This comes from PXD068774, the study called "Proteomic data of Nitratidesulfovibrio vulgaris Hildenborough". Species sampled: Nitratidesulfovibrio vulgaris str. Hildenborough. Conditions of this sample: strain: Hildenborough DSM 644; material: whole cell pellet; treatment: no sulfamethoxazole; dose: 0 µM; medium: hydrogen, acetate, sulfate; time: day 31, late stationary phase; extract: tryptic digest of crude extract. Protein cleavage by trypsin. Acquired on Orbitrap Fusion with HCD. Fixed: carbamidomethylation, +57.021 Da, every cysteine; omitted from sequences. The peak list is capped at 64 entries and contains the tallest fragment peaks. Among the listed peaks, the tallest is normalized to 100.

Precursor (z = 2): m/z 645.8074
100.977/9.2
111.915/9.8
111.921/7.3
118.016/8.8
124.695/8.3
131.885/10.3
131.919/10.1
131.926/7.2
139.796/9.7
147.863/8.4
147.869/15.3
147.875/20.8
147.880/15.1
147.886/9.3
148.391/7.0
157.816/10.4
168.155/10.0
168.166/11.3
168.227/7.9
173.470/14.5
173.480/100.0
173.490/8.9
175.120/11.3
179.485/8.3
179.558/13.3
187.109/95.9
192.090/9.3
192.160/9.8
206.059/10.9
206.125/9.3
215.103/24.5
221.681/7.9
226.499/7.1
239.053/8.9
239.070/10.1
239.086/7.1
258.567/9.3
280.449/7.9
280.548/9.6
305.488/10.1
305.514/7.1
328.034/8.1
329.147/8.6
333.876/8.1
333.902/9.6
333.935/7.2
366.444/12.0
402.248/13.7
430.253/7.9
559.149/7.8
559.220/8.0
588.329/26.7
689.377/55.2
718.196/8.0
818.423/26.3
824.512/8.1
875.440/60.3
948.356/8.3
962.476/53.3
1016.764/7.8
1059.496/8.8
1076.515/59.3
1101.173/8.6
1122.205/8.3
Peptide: DVNSGETWQVR
Estimated probability: 99%
Elemental formula: C54H83N17O20
Explained intensity: 43%
Bond coverage: 8 of 10
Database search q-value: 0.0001
Organism: Nitratidesulfovibrio vulgaris
Measured neutral mass: 1289.600 Da
Identified fragments:
- y1, 175.120
- a2, 187.109
- b2, 215.103
- b3, 329.147
- y3, 402.248
- y4, 588.329
- y5, 689.377
- y6, 818.423
- y7, 875.440
- y8, 962.476
- y9-NH3, 1059.496
- y9, 1076.515